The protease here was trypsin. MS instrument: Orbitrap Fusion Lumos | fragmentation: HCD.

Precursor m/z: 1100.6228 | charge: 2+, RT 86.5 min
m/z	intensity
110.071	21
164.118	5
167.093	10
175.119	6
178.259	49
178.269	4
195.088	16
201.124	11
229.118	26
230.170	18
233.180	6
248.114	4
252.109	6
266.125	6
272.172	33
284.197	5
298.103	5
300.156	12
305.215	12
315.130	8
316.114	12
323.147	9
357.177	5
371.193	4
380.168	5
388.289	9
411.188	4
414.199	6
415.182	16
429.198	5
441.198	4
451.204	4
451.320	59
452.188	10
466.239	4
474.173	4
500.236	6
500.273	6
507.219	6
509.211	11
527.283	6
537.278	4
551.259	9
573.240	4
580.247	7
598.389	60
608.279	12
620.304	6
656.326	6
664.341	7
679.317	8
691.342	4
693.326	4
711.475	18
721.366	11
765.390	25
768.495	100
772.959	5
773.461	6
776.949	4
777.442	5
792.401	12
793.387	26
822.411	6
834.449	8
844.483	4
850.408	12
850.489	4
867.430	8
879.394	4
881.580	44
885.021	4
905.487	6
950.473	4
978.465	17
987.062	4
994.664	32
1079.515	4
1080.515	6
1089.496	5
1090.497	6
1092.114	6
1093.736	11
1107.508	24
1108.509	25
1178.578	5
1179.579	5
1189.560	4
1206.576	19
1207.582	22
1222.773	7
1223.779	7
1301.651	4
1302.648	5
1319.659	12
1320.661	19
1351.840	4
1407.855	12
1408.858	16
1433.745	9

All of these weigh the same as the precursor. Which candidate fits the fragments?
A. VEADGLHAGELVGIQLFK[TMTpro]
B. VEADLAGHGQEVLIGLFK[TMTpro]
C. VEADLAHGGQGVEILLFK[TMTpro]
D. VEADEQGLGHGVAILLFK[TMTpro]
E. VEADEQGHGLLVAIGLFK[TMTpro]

B; VEADLAGHGQEVLIGLFK[TMTpro].

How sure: 0.99
Peak labels: y1 +K[TMTpro] = 451.320, y2 +F = 598.389, y3 +L = 711.475, y4 +G = 768.495, y5 +I = 881.580, y6 +L = 994.664, y7 +V = 1093.736, y8 +E = 1222.773, y10 +GQ = 1407.855, y11(2+) +H = 772.959, b2 +VE = 229.118, b3 +A = 300.156, b4 +D = 415.182, b7 +LAG = 656.326, b8 +H = 793.387, b9 +G = 850.408, b10 +Q = 978.465, b11 +E = 1107.508, b12 +V = 1206.576, b13 +L = 1319.659, y14-NH3(2+) = 885.021, b11-H2O = 1089.496, b12-NH3 = 1189.560, b13-H2O = 1301.651, a2 = 201.124, a8 = 765.390, a9 = 822.411, a10 = 950.473, a11 = 1079.515, a12 = 1178.578, prec-NH3(2+) = 1092.114, int. GH-CO = 167.093, int. GH = 195.088, int. GHG = 252.109, int. AGH = 266.125, int. LIG = 284.197, int. EAD-H2O = 298.103, int. GQE = 315.130, int. EAD = 316.114, int. HGQ = 323.147, int. QEV = 357.177, int. ADLA = 371.193, int. GHGQ = 380.168, int. GQEV = 414.199, int. EADL = 429.198, int. HGQE = 452.188, Imm-H = 110.071, whole tag = 305.215, y11(2+) M+1 = 773.461, b11-H2O M+1 = 1090.497, b11 M+1 = 1108.509, a12 M+1 = 1179.579, b12 M+1 = 1207.582, y8 M+1 = 1223.779, b13-H2O M+1 = 1302.648, y10 M+1 = 1408.858